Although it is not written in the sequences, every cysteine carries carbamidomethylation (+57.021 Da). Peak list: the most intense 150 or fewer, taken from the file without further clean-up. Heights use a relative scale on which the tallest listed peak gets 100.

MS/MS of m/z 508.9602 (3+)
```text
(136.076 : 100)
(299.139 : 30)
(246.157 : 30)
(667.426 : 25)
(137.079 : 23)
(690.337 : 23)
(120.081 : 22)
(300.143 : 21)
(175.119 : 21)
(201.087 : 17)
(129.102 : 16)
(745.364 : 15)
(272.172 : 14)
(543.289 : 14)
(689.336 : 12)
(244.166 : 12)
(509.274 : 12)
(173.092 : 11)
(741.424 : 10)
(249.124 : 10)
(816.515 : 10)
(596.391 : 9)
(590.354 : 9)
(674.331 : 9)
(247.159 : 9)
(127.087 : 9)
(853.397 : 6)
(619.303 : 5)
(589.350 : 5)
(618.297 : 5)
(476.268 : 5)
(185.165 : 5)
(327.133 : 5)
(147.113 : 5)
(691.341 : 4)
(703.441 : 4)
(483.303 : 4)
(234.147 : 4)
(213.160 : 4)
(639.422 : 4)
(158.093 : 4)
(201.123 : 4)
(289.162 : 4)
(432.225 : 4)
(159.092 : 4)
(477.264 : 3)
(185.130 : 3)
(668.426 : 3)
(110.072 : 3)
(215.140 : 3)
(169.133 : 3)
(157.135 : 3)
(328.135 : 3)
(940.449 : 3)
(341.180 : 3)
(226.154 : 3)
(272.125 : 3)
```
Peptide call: QRVVIAIAMANNPK - 99%
Formula: C66H117N21O18S
Calculated mass: 1523.8606 Da
Mass error: -1.2 ppm
Matched intensity: 19%
Backbone bonds with an ion: 8 of 13
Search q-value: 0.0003
Fragment ions:
ion	m/z
y1-18	129.102
y1	147.113
y2-18	226.154
y2	244.166
y3-17	341.180
b4	483.303
y5	543.289
b5	596.391
b6	667.426
b6 isotope	668.426
y6	674.331
y7	745.364

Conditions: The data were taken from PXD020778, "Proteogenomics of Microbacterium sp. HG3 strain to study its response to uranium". Origin (species): Microbacterium sp. Sample conditions: strain: HG3. Proteins were cut into peptides with trypsin. The experiment used Q Exactive HF as its mass spectrometer.